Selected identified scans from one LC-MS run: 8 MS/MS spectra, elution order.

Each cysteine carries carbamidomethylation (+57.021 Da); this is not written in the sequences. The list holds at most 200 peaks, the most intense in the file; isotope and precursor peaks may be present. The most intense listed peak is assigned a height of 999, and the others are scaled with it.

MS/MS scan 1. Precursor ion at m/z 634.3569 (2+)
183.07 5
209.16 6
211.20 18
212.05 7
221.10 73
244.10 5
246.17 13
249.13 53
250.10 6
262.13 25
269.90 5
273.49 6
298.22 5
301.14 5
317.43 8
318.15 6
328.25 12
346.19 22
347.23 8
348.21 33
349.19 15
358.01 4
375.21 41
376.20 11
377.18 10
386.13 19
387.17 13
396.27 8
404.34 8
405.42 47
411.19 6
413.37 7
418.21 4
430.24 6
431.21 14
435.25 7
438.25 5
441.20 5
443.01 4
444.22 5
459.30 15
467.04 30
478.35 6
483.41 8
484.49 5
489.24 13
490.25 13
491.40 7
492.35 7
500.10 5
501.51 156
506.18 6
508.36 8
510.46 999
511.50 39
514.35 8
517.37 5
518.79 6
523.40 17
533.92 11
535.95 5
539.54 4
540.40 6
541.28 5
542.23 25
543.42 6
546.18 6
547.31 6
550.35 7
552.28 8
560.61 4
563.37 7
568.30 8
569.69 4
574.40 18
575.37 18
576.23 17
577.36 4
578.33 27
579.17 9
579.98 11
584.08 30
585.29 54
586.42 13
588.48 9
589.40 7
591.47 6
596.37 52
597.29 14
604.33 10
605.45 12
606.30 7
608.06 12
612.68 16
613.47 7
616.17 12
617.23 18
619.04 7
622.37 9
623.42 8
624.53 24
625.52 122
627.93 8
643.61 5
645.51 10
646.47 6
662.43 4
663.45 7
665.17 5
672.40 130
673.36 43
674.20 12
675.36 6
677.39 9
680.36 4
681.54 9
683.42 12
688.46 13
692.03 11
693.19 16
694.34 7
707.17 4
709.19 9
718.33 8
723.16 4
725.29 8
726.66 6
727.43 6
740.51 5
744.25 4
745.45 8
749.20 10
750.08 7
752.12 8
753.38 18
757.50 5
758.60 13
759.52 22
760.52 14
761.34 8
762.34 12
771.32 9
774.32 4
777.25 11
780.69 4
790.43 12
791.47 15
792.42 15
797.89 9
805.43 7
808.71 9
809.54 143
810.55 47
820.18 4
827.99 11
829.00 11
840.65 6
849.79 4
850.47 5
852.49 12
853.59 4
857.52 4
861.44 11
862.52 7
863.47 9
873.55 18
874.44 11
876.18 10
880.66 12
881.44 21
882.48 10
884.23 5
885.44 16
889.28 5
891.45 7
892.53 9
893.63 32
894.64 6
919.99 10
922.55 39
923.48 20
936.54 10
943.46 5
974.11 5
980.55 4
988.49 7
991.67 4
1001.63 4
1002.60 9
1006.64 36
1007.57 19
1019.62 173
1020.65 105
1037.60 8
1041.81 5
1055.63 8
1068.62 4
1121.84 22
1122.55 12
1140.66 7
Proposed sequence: TFPLHSPIIDK
Estimated confidence: 0.99
Other candidates: none
What each peak is:
mz,ion
221.10,a2
249.13,b2
262.13,y2
346.19,b3
375.21,y3
376.20,y3 iso1
405.42,y7++
501.51,y9-H2O++
510.46,y9++
578.33,b5-H2O
579.17,b5-H2O iso1
584.08,y10++
585.29,y5
586.42,y5 iso1
596.37,b5
597.29,b5 iso1
625.52,prec-H2O++
672.40,y6
673.36,y6 iso1
809.54,y7
810.55,y7 iso1
893.63,b8
894.64,b8 iso1
922.55,y8
923.48,y8 iso1
1006.64,b9
1007.57,b9 iso1
1019.62,y9
1020.65,y9 iso1

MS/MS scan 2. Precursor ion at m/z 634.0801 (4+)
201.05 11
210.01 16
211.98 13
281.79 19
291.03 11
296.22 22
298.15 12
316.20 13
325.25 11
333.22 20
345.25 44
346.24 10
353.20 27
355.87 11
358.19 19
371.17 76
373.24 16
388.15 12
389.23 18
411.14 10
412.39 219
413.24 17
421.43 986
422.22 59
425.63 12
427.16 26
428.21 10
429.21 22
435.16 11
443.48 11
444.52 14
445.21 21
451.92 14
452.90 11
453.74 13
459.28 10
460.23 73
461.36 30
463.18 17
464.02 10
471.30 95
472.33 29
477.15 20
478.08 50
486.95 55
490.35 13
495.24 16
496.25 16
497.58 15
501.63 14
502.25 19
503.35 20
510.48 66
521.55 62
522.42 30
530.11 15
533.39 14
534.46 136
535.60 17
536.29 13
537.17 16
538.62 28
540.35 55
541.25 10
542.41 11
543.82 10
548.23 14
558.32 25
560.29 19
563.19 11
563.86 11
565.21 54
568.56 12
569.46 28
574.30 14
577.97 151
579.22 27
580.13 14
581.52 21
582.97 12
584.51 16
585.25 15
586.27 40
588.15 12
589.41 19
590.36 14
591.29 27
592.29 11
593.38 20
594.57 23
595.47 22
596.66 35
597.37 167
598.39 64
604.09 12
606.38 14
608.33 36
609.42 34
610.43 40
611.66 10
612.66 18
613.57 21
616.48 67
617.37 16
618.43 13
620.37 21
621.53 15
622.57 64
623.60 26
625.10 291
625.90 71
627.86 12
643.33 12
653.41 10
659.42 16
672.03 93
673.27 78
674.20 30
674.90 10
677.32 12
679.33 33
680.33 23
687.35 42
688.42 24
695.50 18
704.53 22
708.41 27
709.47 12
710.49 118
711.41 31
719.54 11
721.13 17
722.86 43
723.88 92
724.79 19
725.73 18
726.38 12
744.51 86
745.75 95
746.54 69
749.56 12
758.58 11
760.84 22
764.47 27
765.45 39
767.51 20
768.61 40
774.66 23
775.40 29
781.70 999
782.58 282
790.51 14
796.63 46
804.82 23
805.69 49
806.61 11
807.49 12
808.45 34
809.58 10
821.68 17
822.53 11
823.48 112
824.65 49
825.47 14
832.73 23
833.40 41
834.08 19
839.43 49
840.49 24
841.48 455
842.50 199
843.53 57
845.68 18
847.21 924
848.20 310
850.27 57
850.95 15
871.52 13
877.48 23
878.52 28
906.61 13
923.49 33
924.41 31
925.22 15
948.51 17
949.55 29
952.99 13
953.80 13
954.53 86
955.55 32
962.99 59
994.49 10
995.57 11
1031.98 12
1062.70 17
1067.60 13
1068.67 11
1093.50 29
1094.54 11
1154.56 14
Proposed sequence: LVTAYHEGGHALVAAAMPGTDPVQK
Estimated confidence: 0.99
Other candidates: none
What each peak is:
mz,ion
421.43,y8++
471.30,y4
472.33,y4 iso1
586.27,y5
597.37,b18+++
625.10,b12++
687.35,y6
688.42,y6 iso1
710.49,b14++
744.51,y7
745.75,b15++
781.70,b16++
823.48,y8-H2O or y17-NH3++
841.48,y8
842.50,y8 iso1
847.21,b17++
954.53,y9-H2O

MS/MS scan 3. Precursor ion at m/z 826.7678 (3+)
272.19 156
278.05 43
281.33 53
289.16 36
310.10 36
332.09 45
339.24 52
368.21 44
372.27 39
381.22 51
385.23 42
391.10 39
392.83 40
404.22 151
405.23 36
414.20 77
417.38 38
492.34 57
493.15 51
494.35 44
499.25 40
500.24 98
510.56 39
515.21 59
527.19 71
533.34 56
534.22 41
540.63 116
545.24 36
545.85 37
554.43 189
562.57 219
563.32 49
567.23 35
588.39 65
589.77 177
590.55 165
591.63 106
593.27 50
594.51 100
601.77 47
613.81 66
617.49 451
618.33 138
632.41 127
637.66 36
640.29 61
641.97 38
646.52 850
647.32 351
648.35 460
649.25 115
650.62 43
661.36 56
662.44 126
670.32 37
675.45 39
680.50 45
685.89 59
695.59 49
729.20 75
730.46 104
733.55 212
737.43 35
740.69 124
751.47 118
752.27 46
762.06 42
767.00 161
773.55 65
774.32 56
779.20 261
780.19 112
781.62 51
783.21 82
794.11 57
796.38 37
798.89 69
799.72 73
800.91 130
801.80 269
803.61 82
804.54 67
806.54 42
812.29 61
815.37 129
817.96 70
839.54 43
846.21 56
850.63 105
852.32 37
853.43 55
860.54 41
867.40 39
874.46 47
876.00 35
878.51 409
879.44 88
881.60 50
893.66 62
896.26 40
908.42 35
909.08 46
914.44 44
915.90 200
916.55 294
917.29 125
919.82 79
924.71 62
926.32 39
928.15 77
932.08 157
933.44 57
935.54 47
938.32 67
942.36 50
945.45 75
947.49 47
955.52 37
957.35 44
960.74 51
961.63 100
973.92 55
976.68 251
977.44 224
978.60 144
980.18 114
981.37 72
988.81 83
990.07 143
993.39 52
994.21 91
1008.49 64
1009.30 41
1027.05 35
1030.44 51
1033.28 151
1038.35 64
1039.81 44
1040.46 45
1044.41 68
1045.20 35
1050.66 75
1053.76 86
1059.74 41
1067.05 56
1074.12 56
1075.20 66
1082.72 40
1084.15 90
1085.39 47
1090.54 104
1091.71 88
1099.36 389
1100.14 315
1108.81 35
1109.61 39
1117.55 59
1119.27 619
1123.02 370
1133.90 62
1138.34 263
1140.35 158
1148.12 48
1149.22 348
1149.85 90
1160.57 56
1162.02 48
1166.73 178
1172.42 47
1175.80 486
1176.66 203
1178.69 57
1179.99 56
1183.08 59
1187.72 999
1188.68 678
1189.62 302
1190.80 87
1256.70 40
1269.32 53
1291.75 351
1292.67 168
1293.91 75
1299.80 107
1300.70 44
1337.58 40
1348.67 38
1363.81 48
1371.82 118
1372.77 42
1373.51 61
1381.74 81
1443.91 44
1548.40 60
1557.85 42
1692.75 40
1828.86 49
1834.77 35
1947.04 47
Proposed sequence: SAPTCRPTHVALPIVVMGVCGAGK
Estimated confidence: 0.99
Other candidates: none
What each peak is:
mz,ion
339.24,b4-H2O
492.34,y5
499.25,b5-H2O
554.43,b10++
589.77,b11++
594.51,y12++
646.52,b12++
648.35,y7
649.25,y7 iso1
751.47,b14++
800.91,b15++
850.63,b16++
853.43,b8-H2O
878.51,y9
879.44,y9 iso1
915.90,b17++
994.21,b19++
1008.49,b9
1009.30,b9 iso1
1074.12,b20++
1090.54,y11 or b10-NH3
1138.34,b22++
1166.73,b23++
1178.69,b11
1187.72,y12
1188.68,y12 iso1
1291.75,b12
1292.67,b12 iso1
1371.82,y14
1372.77,y14 iso1

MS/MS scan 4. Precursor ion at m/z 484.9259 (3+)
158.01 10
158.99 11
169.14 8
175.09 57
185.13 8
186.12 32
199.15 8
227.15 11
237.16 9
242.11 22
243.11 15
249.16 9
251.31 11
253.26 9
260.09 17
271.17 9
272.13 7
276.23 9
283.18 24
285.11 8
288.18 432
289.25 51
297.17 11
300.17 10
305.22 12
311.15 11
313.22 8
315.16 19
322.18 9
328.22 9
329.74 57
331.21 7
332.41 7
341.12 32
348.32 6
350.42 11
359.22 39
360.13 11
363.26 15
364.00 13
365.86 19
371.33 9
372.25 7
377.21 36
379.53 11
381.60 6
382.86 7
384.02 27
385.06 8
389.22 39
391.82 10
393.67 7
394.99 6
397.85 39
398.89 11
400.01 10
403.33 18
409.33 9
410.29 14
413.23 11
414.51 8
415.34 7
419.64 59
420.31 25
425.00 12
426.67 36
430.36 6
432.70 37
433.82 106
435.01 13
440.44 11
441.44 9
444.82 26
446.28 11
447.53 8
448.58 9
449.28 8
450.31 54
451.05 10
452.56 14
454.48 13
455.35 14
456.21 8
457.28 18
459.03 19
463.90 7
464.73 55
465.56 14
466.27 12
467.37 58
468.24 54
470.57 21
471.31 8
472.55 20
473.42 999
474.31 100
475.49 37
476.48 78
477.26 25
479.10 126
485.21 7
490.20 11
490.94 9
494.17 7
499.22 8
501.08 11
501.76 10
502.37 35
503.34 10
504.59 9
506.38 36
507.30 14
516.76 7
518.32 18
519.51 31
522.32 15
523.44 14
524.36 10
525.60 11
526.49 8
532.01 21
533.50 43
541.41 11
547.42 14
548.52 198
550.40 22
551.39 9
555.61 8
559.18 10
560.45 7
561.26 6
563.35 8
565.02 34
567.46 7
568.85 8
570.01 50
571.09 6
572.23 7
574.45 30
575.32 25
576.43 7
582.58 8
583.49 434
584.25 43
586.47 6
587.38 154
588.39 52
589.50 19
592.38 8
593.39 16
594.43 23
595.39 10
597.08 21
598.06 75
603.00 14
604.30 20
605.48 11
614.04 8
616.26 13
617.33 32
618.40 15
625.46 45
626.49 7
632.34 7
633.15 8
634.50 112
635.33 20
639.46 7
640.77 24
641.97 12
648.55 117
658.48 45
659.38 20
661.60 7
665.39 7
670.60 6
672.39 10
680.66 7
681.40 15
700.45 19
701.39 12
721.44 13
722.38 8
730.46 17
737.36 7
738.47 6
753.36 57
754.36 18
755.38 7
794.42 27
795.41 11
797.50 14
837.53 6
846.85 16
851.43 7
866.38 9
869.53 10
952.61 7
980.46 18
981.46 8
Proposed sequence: GKEWDHILADLR
Estimated confidence: 0.99
Other candidates: none
What each peak is:
mz,ion
175.09,y1
186.12,b2
288.18,y2
377.21,b6++
433.82,b7++
474.31,y4
475.49,y4 iso1
479.10,prec-H2O+++
570.01,y9++
583.49,b10++
587.38,y5
588.39,y5 iso1
634.50,y10++
753.36,b6
754.36,b6 iso1

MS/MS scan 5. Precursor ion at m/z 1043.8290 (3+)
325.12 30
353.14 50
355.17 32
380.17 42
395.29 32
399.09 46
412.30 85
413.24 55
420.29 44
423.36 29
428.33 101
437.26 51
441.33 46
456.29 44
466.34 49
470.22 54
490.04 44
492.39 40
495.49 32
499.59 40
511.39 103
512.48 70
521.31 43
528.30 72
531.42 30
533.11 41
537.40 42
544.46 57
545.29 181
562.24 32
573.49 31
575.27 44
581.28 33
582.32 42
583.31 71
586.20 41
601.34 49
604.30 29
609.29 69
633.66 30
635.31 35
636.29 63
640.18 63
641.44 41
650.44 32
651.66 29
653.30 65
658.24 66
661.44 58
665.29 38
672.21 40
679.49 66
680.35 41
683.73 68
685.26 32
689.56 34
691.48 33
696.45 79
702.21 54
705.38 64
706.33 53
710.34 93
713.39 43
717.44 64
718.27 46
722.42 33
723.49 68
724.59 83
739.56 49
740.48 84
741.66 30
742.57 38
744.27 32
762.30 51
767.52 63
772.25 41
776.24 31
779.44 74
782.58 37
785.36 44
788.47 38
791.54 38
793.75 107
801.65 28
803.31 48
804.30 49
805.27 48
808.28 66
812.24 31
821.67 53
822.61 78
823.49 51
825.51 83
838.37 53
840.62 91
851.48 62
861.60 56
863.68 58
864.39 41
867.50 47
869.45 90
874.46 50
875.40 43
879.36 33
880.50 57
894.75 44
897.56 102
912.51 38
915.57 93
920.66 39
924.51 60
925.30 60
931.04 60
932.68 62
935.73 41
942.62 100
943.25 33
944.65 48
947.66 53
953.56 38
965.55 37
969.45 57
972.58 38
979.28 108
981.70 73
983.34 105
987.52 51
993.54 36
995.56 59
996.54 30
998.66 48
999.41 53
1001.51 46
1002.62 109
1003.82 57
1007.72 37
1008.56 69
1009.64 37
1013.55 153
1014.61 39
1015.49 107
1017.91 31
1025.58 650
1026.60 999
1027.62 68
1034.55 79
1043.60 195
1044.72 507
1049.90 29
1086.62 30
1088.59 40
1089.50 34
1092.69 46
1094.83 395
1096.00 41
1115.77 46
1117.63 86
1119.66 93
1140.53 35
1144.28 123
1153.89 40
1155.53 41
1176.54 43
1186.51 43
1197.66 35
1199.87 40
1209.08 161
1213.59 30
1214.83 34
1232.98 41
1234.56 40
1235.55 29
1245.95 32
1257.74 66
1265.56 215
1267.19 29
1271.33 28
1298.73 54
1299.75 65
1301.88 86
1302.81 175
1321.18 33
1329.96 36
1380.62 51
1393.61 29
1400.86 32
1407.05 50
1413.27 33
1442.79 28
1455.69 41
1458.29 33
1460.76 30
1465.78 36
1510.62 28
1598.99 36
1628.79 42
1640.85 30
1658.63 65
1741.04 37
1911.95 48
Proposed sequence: GETGQQLEVACSQALQAQIDAGNVTM(ox)HTR
Estimated confidence: 0.90
Other candidates: none
What each peak is:
mz,ion
601.34,b6
661.44,y5
825.51,b8-H2O
874.46,y7
942.62,b9
979.28,y18++
1002.62,y9
1003.82,y9 iso1
1013.55,b10
1014.61,b10 iso1
1094.83,y20++
1117.63,y10
1119.66,b22-H2O++
1144.28,y21++
1265.56,y23++

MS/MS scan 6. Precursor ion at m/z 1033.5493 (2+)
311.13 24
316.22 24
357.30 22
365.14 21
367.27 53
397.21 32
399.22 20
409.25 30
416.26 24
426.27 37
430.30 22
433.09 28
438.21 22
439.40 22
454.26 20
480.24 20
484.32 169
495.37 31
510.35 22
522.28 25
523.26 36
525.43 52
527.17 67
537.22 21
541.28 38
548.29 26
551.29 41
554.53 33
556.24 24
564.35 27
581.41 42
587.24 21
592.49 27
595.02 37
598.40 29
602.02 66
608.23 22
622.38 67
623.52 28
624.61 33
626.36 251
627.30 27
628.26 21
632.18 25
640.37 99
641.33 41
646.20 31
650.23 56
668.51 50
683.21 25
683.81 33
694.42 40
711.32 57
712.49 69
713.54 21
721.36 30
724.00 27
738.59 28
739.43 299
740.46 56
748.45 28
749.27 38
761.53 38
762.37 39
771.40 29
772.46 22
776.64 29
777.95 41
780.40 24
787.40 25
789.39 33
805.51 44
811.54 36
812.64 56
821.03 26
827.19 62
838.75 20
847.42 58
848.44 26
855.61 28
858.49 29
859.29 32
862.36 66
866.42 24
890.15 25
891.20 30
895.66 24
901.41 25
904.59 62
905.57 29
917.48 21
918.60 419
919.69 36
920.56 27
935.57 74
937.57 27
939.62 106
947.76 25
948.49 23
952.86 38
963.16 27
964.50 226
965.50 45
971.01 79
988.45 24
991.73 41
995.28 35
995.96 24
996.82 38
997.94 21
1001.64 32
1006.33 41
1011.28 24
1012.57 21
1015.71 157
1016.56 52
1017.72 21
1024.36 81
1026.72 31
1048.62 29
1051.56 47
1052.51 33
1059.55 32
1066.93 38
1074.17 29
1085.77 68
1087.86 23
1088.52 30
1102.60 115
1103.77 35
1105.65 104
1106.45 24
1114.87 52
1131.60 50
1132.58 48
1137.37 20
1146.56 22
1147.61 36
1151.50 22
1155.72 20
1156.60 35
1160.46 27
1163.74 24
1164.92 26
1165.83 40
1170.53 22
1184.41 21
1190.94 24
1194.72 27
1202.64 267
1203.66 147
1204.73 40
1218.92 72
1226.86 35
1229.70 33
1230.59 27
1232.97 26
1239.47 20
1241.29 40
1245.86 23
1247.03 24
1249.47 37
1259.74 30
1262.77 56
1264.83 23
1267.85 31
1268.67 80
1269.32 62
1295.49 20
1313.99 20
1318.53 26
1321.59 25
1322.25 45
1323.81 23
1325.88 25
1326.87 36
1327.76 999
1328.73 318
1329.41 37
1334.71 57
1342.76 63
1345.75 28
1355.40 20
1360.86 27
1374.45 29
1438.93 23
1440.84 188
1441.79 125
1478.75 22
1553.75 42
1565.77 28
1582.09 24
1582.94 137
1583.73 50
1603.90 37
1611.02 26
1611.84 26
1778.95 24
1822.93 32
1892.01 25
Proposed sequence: AVVDAGIIPVCCGGGGVPVIR
Estimated confidence: 0.90
Other candidates: none
What each peak is:
mz,ion
367.27,b4-H2O
438.21,b5-H2O
484.32,y4
598.40,a7
622.38,y6-H2O
623.52,y6-H2O iso1
626.36,b7
627.30,b7 iso1
640.37,y6
641.33,y6 iso1
739.43,b8
740.46,b8 iso1
811.54,y9
935.57,b10
939.62,y19-H2O++
1024.36,prec-H2O++
1131.60,y11
1327.76,y13
1328.73,y13 iso1
1440.84,y14
1441.79,y14 iso1
1582.94,b17
1892.01,b20

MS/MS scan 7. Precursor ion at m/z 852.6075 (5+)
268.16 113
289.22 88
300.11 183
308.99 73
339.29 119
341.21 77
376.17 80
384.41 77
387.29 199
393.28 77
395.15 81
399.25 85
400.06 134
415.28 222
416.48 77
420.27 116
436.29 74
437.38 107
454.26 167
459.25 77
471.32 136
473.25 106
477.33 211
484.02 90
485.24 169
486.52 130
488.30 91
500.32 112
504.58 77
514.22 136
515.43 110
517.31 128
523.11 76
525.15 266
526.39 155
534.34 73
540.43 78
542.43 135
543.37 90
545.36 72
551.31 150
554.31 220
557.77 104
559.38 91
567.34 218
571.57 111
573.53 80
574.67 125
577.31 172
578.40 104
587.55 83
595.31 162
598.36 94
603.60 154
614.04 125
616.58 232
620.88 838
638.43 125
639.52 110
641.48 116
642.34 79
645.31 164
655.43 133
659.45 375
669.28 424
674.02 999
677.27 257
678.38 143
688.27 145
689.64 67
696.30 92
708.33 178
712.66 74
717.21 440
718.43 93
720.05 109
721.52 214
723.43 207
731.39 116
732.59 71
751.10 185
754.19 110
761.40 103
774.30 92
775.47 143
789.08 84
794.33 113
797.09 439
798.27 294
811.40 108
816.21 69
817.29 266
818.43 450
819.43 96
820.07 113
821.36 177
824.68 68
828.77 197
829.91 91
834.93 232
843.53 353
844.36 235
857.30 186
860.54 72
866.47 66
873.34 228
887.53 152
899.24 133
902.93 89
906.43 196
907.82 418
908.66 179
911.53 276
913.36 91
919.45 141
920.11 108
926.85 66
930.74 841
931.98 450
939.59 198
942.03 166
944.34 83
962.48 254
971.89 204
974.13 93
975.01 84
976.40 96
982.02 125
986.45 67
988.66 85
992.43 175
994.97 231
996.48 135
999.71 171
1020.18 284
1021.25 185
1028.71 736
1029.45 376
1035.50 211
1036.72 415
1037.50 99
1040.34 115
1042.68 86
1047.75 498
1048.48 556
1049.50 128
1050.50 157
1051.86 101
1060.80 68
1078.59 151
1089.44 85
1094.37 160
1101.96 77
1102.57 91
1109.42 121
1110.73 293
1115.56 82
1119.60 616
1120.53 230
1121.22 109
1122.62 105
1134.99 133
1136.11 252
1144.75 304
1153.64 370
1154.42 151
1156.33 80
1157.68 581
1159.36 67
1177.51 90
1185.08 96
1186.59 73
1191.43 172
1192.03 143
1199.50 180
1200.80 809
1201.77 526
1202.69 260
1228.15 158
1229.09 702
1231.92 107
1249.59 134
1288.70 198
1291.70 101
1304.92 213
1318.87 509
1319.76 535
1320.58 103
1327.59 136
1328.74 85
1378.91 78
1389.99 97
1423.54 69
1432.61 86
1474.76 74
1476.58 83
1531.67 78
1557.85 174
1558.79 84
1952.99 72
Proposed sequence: IAPGAHFTMGGLWVNYDHMSTIPGLFVGGEASNNYHGANR
Estimated confidence: 0.90
Other candidates: none
What each peak is:
mz,ion
289.22,y2
339.29,b4
399.25,y4-H2O
554.31,y5
577.31,b12++
674.02,y13++
717.21,y6
720.05,b14++
797.09,y15++
930.74,y18++
1153.64,b12
1200.80,b22++

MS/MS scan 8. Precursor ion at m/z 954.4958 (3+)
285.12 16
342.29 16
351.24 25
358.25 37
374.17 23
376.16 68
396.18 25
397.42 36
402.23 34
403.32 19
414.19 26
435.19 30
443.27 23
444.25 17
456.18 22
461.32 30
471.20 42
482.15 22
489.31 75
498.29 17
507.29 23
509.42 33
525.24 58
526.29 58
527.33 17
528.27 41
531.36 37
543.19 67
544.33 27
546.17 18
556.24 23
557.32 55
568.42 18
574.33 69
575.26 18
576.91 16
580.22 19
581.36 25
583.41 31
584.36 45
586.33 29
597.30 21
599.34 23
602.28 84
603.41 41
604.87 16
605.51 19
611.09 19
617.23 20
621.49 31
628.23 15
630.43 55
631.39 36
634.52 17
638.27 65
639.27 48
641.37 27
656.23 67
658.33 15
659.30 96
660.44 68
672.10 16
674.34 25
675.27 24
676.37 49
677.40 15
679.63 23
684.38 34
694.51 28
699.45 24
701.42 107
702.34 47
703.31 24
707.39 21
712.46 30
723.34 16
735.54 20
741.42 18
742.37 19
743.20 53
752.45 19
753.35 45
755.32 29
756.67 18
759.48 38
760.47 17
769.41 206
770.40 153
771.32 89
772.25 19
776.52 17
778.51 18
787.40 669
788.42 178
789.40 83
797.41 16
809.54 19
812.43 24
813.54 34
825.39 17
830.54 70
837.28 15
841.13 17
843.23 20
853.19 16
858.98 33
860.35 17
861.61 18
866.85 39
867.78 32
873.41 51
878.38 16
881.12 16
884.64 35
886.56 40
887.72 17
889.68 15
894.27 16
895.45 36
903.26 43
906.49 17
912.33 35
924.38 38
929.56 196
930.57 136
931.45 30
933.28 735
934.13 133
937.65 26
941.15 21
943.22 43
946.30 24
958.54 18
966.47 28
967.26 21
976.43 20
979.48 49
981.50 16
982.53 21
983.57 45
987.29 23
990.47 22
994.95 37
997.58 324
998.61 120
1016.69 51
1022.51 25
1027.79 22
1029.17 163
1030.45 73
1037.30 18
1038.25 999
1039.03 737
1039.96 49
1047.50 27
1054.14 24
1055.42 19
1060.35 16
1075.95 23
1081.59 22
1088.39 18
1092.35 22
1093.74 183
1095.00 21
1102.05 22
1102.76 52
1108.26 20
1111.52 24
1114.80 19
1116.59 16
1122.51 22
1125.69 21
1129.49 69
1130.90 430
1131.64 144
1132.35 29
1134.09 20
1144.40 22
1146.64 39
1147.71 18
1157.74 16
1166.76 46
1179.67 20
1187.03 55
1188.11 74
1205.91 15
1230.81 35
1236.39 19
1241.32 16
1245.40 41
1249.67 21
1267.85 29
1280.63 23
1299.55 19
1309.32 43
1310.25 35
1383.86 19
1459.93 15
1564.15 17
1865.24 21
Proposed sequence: LMEDLGQPIPSSDIVHTVVEAVEVGAR
Estimated confidence: 0.99
Other candidates: none
What each peak is:
mz,ion
374.17,b3
402.23,y4
471.20,b4-H2O
489.31,b4
531.36,y5
602.28,b5
603.41,b5 iso1
630.43,y6
641.37,b6-H2O
659.30,b6
701.42,y7
702.34,y7 iso1
769.41,b7-H2O
787.40,b7
788.42,b7 iso1
812.43,y8-H2O
830.54,y8
929.56,y9
930.57,y9 iso1
933.28,y18++
997.58,b9
998.61,b9 iso1
1029.17,y20-H2O++
1038.25,y20++
1130.90,y22++
1249.67,y12-NH3

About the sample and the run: The sample analysed here came from Cutibacterium granulosum DSM 20700. Cleavage enzyme: trypsin. The peptide ions were fragmented by CID; the mass spectrometer was Orbitrap Fusion Lumos. Fragments were measured at unit resolution, so match them within 0.5 m/z.